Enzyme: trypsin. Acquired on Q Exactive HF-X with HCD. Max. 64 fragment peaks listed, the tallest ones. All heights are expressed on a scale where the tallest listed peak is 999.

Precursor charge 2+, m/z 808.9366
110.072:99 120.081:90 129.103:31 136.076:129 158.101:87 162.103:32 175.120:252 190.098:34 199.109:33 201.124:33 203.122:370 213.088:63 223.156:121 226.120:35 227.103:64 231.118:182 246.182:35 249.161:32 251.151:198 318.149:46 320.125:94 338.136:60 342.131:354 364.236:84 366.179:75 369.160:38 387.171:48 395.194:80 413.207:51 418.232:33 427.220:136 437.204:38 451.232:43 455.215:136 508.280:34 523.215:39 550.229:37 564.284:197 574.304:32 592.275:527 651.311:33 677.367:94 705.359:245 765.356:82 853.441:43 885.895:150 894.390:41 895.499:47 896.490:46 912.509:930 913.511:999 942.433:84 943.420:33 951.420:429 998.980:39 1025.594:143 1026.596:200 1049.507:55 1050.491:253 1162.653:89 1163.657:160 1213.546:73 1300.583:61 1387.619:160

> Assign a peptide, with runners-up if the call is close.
{"PEDIHIPQIYVHR": "very strong"}

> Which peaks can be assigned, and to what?
110.07 immonium H; 136.08 immonium Y; 175.12 y1; 199.11 a2; 227.10 b2; 342.13 b3; 364.24 IHI internal; 366.18 DIH internal; 427.22 a4; 437.20 b4-H2O; 455.22 b4; 564.28 a5; 592.28 b5; 677.37 a6; 705.36 b6; 912.51 y7; 913.51 y7+i; 1025.59 y8; 1162.65 y9